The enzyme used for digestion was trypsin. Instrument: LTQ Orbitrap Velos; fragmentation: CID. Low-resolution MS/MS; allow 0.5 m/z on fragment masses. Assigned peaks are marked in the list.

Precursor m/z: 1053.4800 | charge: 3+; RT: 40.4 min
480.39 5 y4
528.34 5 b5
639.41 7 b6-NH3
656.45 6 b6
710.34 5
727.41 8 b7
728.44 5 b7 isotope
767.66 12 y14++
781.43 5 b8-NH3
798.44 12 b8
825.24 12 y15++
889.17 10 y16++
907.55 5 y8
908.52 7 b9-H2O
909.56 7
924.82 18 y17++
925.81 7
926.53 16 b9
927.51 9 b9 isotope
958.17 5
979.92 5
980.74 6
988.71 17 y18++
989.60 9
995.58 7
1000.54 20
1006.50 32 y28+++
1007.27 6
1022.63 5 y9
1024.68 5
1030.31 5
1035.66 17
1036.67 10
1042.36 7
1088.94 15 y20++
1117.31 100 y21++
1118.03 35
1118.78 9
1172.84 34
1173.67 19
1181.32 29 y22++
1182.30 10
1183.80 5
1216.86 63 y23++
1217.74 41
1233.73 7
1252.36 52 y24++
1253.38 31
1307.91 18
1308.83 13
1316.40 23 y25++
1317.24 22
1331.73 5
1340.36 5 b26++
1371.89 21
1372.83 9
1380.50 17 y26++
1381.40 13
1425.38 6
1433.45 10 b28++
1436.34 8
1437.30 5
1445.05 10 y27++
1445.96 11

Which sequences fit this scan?
AAQEQQAAQGAEQAQDNGPKDDNVVDADFK, 0.99

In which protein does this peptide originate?
Chaperone protein DnaK (dnaK, Q182E8), residues 580 to 609.

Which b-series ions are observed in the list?
b5, b6, b7, b8, b9, b26 and b28.

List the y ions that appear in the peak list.
y4, y8, y9, y14, y15, y16, y17, y18, y20, y21, y22, y23, y24, y25, y26, y27 and y28.

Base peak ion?
Ion: y21++. m/z: 1117.31. Corresponds to the last 21 residues (GAEQAQDNGPKDDNVVDADFK), charge 2+.